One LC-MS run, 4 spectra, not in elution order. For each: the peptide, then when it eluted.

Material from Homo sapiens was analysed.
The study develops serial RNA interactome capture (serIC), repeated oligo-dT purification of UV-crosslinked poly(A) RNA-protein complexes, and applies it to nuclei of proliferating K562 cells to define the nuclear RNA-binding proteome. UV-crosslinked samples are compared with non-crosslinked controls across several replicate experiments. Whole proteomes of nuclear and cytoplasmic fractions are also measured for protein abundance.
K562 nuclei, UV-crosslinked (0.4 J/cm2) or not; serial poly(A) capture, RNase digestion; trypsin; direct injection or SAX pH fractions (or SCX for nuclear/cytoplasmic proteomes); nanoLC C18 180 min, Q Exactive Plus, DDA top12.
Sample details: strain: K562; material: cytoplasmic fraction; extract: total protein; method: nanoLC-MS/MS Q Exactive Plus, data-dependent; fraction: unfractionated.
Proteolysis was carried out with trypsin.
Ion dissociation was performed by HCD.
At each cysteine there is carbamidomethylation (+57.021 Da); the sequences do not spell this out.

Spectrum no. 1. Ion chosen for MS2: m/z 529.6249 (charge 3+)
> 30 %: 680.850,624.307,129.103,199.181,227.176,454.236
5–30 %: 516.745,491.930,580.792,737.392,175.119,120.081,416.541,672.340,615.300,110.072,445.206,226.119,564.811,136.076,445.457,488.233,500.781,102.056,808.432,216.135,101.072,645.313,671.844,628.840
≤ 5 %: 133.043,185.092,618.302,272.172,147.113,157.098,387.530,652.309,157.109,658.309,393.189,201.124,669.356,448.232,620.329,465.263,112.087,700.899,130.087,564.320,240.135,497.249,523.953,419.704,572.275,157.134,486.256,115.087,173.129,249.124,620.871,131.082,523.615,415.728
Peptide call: LLLSKGHSCYRPR
Conf.: confident, 99%
Fragment ions:
m/z 680.850: y11++
m/z 624.307: y10++
m/z 199.181: a2
m/z 227.176: b2
m/z 454.236: y11+++
m/z 516.745: y8++
m/z 491.930: y12+++
m/z 580.792: y9++
m/z 737.392: y12++
m/z 175.119: y1
m/z 416.541: y10+++
m/z 672.340: y11-NH3++
m/z 615.300: y10-H2O++
m/z 110.072: imm. H
m/z 136.076: imm. Y
m/z 488.233: y7++
m/z 216.135: int SK
m/z 671.844: y11-H2O++
m/z 133.043: imm. C(cam)
m/z 272.172: y2
m/z 157.109: y1-H2O
m/z 201.124: int LS
m/z 112.087: imm. R-NH3
m/z 523.953: parent-NH3+++
m/z 419.704: y6++
m/z 572.275: y9-NH3++
m/z 173.129: int LS-CO
Elution time: 22.3 minutes

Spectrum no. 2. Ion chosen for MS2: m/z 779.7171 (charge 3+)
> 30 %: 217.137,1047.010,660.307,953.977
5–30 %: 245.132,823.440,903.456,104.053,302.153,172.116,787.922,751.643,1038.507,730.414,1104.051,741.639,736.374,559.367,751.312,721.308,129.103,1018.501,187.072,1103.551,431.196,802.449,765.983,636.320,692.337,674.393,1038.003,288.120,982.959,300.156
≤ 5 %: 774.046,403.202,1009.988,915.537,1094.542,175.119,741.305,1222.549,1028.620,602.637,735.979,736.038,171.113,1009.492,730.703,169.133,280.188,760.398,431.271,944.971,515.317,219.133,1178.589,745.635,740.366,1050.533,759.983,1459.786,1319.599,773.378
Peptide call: MLGETCADCGTILLQDKQRK
Conf.: confident, 99%
Fragment ions:
m/z 217.137: a2
m/z 1047.010: y18++
m/z 953.977: y16++
m/z 245.132: b2
m/z 823.440: y14++
m/z 903.456: y15++
m/z 104.053: imm. M
m/z 302.153: b3
m/z 787.922: y13++
m/z 1038.507: y18-NH3++
m/z 730.414: y12++
m/z 1104.051: y19++ M+1
m/z 736.374: y19+++ M+1
m/z 559.367: y4
m/z 129.103: y1-H2O
m/z 1018.501: y17++
m/z 187.072: int GE
m/z 1103.551: y19++
m/z 431.196: b4
m/z 802.449: y6
m/z 674.393: y5
m/z 1038.003: y18-H2O++
m/z 288.120: int GET
m/z 300.156: int LGE
m/z 774.046: parent-NH3+++
m/z 403.202: a4
m/z 1009.988: y17-NH3++
m/z 915.537: y7
m/z 1094.542: y19-H2O++
m/z 1028.620: y8
m/z 736.038: y19+++
m/z 171.113: int LG
m/z 1009.492: y17-H2O++
m/z 280.188: y4++
m/z 431.271: y3
m/z 944.971: y16-H2O++
Elution time: 62.9 minutes

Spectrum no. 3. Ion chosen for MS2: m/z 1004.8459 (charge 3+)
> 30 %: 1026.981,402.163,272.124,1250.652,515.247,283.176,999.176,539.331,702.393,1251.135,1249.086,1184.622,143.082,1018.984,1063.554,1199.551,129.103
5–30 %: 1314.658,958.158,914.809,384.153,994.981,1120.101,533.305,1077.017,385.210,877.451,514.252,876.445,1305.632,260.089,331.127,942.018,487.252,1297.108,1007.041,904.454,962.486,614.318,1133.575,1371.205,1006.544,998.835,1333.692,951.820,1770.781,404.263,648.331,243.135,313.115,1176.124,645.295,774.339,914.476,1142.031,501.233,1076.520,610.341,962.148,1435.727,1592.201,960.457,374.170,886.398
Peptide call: AAELEMELNEHSLVIDTLKEVDETRK
Conf.: confident, 99%
Fragment ions:
m/z 272.124: b3
m/z 999.176: parent-NH3+++
m/z 1184.622: y20++
m/z 143.082: b2
m/z 1063.554: y18++
m/z 129.103: y1-H2O
m/z 1314.658: y22++
m/z 914.809: y23+++ M+1
m/z 1120.101: y19++
m/z 533.305: y4
m/z 385.210: b4
m/z 877.451: y7 M+1
m/z 514.252: b5
m/z 876.445: y7
m/z 942.018: y16++
m/z 1007.041: y17++ M+1
m/z 1133.575: b20++
m/z 1371.205: y23++
m/z 1006.544: y17++
m/z 998.835: parent-H2O+++
m/z 1333.692: y11
m/z 404.263: y3
m/z 648.331: y5
m/z 645.295: b6
m/z 774.339: b7
m/z 914.476: y23+++
m/z 1435.727: y24++
Elution time: 134.2 minutes

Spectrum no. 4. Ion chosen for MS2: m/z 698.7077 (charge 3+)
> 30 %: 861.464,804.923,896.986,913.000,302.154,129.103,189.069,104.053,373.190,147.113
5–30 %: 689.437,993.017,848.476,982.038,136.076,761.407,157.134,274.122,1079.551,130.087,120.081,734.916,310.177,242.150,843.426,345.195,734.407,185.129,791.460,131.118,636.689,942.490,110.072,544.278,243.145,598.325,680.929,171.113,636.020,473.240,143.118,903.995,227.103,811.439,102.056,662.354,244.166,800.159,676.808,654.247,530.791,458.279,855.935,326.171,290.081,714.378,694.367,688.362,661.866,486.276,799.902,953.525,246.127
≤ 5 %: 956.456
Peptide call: MGLALSSLNKHVEAVAYYK
Conf.: confident, 99%
Fragment ions:
m/z 861.464: y15++
m/z 804.923: y14++
m/z 896.986: y16++
m/z 302.154: b3
m/z 129.103: y1-H2O
m/z 189.069: b2
m/z 104.053: imm. M
m/z 373.190: b4
m/z 147.113: y1
m/z 982.038: y18++
m/z 136.076: imm. Y
m/z 761.407: y13++
m/z 157.134: int LA-CO
m/z 1079.551: y9
m/z 130.087: y1-NH3
m/z 310.177: y2
m/z 242.150: int GLA
m/z 843.426: y7
m/z 345.195: a4
m/z 185.129: int LA
m/z 942.490: y8
m/z 110.072: imm. H
m/z 544.278: y4
m/z 243.145: int NK
m/z 598.325: y16+++
m/z 171.113: int GL
m/z 636.020: y17+++
m/z 473.240: y3
m/z 143.118: int GL-CO
m/z 811.439: b16++
m/z 102.056: imm. E
m/z 458.279: a5
m/z 714.378: y6
m/z 486.276: b5
m/z 953.525: y17++
Elution time: 96.6 minutes